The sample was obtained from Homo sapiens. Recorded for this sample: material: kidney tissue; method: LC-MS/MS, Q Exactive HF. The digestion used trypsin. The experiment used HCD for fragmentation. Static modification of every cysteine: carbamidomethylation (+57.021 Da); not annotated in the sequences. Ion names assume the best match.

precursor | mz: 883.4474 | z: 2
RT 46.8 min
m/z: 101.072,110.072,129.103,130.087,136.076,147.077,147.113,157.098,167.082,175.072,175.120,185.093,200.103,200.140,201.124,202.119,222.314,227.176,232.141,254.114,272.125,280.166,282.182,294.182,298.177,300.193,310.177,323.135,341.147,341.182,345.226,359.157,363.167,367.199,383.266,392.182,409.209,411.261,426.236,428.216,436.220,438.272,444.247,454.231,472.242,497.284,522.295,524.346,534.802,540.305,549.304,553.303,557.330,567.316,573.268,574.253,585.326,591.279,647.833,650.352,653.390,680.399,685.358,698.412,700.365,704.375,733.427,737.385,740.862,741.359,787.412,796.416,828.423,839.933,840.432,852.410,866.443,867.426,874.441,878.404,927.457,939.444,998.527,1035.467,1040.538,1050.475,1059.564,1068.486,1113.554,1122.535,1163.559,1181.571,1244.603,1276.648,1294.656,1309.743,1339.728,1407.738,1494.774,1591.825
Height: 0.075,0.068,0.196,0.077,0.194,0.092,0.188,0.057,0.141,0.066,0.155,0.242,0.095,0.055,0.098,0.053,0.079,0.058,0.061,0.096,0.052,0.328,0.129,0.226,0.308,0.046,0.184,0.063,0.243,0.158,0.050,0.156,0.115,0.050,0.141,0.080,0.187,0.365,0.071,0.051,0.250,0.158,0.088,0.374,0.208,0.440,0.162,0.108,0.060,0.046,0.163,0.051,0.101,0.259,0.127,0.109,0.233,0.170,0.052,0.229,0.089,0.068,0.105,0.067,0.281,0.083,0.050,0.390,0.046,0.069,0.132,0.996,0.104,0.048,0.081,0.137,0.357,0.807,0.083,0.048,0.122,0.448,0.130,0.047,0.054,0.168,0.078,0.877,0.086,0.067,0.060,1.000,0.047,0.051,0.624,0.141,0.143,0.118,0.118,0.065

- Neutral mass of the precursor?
  1764.880 Da, the result of (m/z minus 1.00728) times 2.

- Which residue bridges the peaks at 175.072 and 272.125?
  The separation is 97.053, consistent with proline (P) at residue mass 97.053.

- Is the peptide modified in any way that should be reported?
  The answer is no.

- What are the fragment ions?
  147.113 -> y1 | 310.177 -> y2 | 438.272 -> y3 | 553.303 -> y4 | 650.352 -> y5 | 737.385 -> y6 | 852.410 -> y7 | 939.444 -> y8 | 1068.486 -> y9 | 1181.571 -> y10 | 1294.656 -> y11 | 647.833 -> y11(2+) | 1407.738 -> y12 | 704.375 -> y12(2+) | 1494.774 -> y13 | 1591.825 -> y14 | 796.416 -> y14(2+) | 839.933 -> y15(2+) | 175.072 -> b2 | 272.125 -> b3 | 359.157 -> b4 | 472.242 -> b5 | 585.326 -> b6 | 698.412 -> b7 | 129.103 -> y1-H2O | 130.087 -> y1-NH3 | 1050.475 -> y9-H2O | 1163.559 -> y10-H2O | 1276.648 -> y11-H2O | 787.412 -> y14-H2O(2+) | 254.114 -> b3-H2O | 341.147 -> b4-H2O | 454.231 -> b5-H2O | 567.316 -> b6-H2O | 680.399 -> b7-H2O | 147.077 -> a2 | 444.247 -> a5 | 557.330 -> a6 | 874.441 -> prec-H2O(2+) | 157.098 -> internal SP-CO | 167.082 -> internal SP-H2O | 185.093 -> internal SP | 201.124 -> internal SL | 227.176 -> internal LL | 280.166 -> internal PSL-H2O | 298.177 -> internal PSL | 341.182 -> internal PDK | 411.261 -> internal PSLL | 428.216 -> internal SPDK | 524.346 -> internal PSLLI | 653.390 -> internal PSLLIE | 136.076 -> Y immonium | 840.432 -> y15(2+)+i

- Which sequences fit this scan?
  SSPSLLIESDSPDKYK (0.99)

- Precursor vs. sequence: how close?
  Error in ppm: +1.2 (calculated m/z 883.4464).